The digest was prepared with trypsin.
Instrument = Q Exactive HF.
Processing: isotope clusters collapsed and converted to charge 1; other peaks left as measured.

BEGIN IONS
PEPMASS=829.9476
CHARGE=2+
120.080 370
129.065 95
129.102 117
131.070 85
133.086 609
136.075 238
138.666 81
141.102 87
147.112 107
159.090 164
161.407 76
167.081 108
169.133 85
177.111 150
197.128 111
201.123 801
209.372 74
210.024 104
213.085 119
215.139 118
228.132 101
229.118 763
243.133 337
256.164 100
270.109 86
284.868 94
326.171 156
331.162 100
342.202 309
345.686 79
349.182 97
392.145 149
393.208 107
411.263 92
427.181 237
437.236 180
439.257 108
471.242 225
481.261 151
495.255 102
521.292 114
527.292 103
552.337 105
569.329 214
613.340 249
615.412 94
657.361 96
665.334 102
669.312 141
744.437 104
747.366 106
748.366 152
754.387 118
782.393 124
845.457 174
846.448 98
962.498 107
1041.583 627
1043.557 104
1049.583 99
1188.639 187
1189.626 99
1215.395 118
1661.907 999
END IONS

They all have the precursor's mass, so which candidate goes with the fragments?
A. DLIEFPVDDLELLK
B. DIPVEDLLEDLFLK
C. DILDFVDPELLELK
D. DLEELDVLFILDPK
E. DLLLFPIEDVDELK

A, which is DLIEFPVDDLELLK.

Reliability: 0.99
Fragment assignments: a2 = 201.123, b2 = 229.118, y9 = 1041.583, imm(F) = 120.080, b3 = 342.202, int. PVDD = 427.181, b4 = 471.242, y10 = 1188.639, y7 = 845.457, y1-H2O = 129.102, y9^2 = 521.292, y1 = 147.112, y5 = 615.412